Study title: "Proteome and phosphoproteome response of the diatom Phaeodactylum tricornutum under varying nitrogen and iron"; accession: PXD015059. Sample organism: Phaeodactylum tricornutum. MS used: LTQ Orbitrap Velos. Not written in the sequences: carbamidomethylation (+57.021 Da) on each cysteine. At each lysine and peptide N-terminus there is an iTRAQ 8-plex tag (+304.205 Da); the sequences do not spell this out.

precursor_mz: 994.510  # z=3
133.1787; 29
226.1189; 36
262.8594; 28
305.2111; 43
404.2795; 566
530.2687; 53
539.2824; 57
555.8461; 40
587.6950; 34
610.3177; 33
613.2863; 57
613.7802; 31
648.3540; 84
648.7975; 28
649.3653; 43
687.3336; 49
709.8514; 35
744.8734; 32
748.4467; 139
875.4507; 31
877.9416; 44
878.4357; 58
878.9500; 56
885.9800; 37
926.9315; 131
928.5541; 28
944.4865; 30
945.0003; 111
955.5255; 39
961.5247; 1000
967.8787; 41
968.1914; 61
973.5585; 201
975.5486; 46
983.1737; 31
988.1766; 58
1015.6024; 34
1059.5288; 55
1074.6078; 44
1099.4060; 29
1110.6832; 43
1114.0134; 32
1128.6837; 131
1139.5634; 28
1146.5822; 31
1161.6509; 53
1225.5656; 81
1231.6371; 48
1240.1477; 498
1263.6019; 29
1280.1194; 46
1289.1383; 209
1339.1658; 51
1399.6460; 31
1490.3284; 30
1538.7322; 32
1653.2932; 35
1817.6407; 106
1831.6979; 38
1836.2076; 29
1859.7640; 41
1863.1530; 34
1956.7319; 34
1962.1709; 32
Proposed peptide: unassigned